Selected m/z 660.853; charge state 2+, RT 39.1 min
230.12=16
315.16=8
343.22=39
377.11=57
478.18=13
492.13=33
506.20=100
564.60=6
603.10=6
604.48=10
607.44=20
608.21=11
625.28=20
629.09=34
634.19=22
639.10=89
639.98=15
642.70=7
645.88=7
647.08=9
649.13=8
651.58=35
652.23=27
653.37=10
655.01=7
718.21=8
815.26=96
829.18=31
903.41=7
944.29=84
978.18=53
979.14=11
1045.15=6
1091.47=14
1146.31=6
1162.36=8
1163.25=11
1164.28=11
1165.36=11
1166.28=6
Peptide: [+229.1629]-LYPPEDTTR
Assignment confidence: secure, 99%
Other contenders: none in contention
Elemental formula: C56[13C]4H94N13[15N]O19 | Theoretical neutral mass: 1319.6924 Da | Intensity explained: 56% | Backbone bonds with an ion: 5 of 8 | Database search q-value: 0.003 | Neutral mass: 1319.691 Da
Fragment assignments: b(2) (506.20) | y(7) (815.26) | b(6) (944.29) | y(3) (377.11) | y(8) (978.18) | b(1) (343.22) | prec-H2O(2+) (651.58) | y(4) (492.13) | a(2) (478.18) | y(8) iso1 (979.14) | a(1) (315.16) | y(6) (718.21) | y(5)-H2O (603.10)

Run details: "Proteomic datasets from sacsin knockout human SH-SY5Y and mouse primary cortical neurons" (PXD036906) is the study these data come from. Taxonomy: Mus musculus. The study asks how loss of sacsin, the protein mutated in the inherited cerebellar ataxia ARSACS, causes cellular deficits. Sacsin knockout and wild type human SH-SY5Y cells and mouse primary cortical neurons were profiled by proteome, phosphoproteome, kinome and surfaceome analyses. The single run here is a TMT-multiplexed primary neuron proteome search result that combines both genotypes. Protease for the digest: trypsin. Ions fragmented via CID. Fragments were measured at unit resolution, so match them within 0.5 m/z.